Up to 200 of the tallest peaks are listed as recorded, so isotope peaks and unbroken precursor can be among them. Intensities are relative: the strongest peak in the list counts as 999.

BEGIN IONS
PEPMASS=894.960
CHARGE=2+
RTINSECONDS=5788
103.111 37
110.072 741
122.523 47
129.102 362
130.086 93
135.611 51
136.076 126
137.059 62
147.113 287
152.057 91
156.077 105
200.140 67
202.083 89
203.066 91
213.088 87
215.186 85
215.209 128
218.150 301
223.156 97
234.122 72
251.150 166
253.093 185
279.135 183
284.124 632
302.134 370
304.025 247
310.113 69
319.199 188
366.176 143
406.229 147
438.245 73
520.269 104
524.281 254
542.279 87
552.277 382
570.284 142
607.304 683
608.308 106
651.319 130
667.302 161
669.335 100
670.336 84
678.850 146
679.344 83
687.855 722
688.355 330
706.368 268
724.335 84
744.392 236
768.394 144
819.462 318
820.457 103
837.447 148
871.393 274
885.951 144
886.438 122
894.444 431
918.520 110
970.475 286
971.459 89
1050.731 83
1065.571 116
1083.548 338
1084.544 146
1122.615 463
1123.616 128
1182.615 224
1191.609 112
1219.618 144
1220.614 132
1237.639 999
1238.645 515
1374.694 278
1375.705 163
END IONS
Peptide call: DSVLHN[+0.9840]GFVLVSNSTAK - almost certain
Molecular formula: C78H125N21O27; Monoisotopic mass: 1787.9054 Da; Matched intensity: 81%; From protein: Glycine--tRNA ligase beta subunit (glyS, A0AAI8MLD1); Taxon: Helicobacter cinaedi
Matched peaks: [(110.072, "H immonium"), (129.102, "y1-H2O"), (130.086, "y1-NH3"), (147.113, "y1"), (200.140, "y2-H2O"), (202.083, "internal SN"), (203.066, "b2"), (218.150, "y2"), (223.156, "internal LH-CO"), (251.150, "internal LH"), (253.093, "internal HN[+0.9840]"), (284.124, "b3-H2O"), (302.134, "b3"), (310.113, "internal HN[+0.9840]G"), (319.199, "y3"), (366.176, "internal LHN[+0.9840]"), (406.229, "y4"), (520.269, "y5"), (524.281, "a5"), (542.279, "b10(2+)"), (552.277, "b5"), (607.304, "y6"), (608.308, "y6 M+1"), (667.302, "b6"), (678.850, "y13-H2O(2+)"), (687.855, "y13(2+)"), (688.355, "y13(2+) M+1"), (706.368, "y7"), (724.335, "b7"), (744.392, "y14(2+)"), (819.462, "y8"), (837.447, "y16(2+)"), (871.393, "b8"), (885.951, "prec-H2O(2+)"), (886.438, "prec-NH3(2+)"), (918.520, "y9"), (970.475, "b9"), (1083.548, "b10"), (1084.544, "b10 M+1"), (1122.615, "y11"), (1123.616, "y11 M+1"), (1182.615, "b11"), (1219.618, "y12-H2O"), (1220.614, "y12-H2O M+1"), (1237.639, "y12"), (1238.645, "y12 M+1"), (1374.694, "y13"), (1375.705, "y13 M+1")]

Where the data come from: The biological material was derived from Helicobacter cinaedi CCUG 18818 = ATCC BAA-847. Conditions of this sample: strain: ATCC BAA-847. The enzyme used for digestion was trypsin. Mass spectrometer: Q Exactive HF.